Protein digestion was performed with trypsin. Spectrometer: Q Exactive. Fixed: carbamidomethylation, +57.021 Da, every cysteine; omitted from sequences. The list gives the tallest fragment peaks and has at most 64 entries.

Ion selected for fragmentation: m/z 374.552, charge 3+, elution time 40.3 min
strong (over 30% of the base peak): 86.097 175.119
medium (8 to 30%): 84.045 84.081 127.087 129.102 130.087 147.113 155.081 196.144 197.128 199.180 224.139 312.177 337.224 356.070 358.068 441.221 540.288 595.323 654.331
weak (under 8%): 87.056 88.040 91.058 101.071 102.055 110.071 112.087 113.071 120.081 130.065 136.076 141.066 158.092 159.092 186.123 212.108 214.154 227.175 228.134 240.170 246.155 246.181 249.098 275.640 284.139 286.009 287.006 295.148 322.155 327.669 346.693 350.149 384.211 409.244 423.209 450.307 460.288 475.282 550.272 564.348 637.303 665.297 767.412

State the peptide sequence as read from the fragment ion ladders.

The precursor ion (m/z 374.552, charge 3+) has a neutral mass of 1120.634 Da.

y ions: C-terminus first, starting mass water plus a proton (19.018):
y1 175.119: +156.101 = R
y2 312.177: +137.058 = H
y3 441.221: +129.044 = E
y4 540.288: +99.067 = V
y5 654.331: +114.043 = N
y6 767.412: +113.081 = L/I
Step from the final y ion to the whole peptide (MH+): 354.23 = a gap that this step does not resolve

Reading, N- to C-terminus: [354.23 Da]LNVEHR (unresolved stretches are given as masses). L = Leu or Ile.

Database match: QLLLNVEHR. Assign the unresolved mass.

- QLL: calculated 354.227, observed 354.23
Total: 1120.635 Da calculated, 1120.634 Da from the precursor.

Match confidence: very strong, 99%
Marked peaks: 175.119 y1; 312.177 y2; 441.221 y3; 540.288 y4; 654.331 y5; 327.669 y5++; 767.412 y6; 384.211 y6++; 158.092 y1-NH3; 295.148 y2-NH3; 423.209 y3-H2O; 212.108 y3-H2O++; 637.303 y5-NH3; 224.139 b2-H2O; 337.224 b3-H2O; 450.307 b4-H2O; 564.348 b5-H2O; 101.071 a1; 214.154 a2; 199.180 int. LL-CO; 227.175 int. LL; 228.134 int. LN; 84.045 Imm-E-H2O; 86.097 Imm-L/I; 87.056 Imm-N; 102.055 Imm-E; 110.071 Imm-H; 112.087 Imm-R-NH3